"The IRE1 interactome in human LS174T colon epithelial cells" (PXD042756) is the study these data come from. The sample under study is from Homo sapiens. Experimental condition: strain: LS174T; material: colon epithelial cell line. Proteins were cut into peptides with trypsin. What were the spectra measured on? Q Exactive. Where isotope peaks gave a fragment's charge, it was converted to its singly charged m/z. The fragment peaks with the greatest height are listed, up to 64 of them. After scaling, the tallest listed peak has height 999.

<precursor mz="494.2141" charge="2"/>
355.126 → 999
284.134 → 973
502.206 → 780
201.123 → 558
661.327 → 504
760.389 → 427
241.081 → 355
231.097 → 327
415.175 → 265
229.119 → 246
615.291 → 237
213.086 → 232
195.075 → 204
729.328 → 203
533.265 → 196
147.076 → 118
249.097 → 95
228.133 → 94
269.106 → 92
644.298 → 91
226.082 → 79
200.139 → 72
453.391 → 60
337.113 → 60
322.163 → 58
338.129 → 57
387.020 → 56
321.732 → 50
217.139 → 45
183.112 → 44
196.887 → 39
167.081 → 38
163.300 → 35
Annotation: y1 +Q 147.076; y2 +H 284.134; y3 +M 415.175; y4 +S 502.206; y5 +L 615.291; y6 +N 729.328; b2-H2O 241.081; b3-H2O 355.126; a2 231.097; internal-LS-H2O 183.112; internal-NL-CO 200.139; internal-LS 201.123; internal-NL 228.133; internal-MH 269.106
Candidate peptides:
#1 EENLSMHQ | 0.99
PTMs: none | Precursor error: +0.9 ppm | Share of listed intensity explained: 67% | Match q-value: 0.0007 | Measured neutral mass: 986.414 Da